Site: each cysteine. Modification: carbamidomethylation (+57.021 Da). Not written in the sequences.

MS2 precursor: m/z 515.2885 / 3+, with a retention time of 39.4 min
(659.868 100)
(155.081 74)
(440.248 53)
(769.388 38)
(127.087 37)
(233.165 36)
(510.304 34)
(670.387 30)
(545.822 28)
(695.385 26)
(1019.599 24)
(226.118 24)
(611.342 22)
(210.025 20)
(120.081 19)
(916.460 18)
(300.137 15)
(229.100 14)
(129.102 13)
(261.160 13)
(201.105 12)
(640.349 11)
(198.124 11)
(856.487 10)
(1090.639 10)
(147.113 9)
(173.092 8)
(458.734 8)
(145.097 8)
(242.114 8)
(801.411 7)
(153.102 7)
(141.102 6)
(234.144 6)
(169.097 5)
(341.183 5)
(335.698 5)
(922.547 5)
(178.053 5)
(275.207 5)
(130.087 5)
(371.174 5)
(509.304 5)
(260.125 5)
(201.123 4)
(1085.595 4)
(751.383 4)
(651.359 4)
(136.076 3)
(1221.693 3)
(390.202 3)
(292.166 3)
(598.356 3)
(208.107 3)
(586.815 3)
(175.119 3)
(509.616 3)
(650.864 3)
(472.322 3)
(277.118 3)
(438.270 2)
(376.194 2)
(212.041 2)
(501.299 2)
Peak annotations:
147.113  y(1)
234.144  y(2)
501.299  y(5)
598.356  y(6)
922.547  y(9)
1019.599  y(10)
510.304  y(10) 2+
1090.639  y(11)
545.822  y(11) 2+
611.342  y(12) 2+
659.868  y(13) 2+
440.248  y(13) 3+
695.385  y(14) 2+
155.081  b(2)
226.118  b(3)
129.102  y(1)-H2O
130.087  y(1)-NH3
650.864  y(13)-H2O 2+
651.359  y(13)-NH3 2+
208.107  b(3)-H2O
127.087  a(2)
198.124  a(3)
141.102  int(PA-CO)
169.097  int(PA)
201.105  int(PM-CO)
201.123  int(LS)
229.100  int(PM)
300.137  int(APM)
371.174  int(APMA)
Sequences that fit:
1. GPAPMAPPRAPGPLSK (99%)
PTMs: none
Elemental formula: C69H114N20O18S
Calculated mass: 1542.8341 Da
Error: +6.2 ppm
Backbone bonds with an ion: 10 of 15
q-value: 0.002
Observed mass: 1542.844 Da
Specificity: one end was not made by the enzyme
Order taken from the database: G1-P2, P8-A10, G12-L14

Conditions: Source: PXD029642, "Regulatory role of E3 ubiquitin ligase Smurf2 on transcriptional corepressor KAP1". The sample was prepared from Homo sapiens. Peptides were generated by digestion with trypsin. Tandem mass spectra were obtained on Q Exactive by means of HCD fragmentation.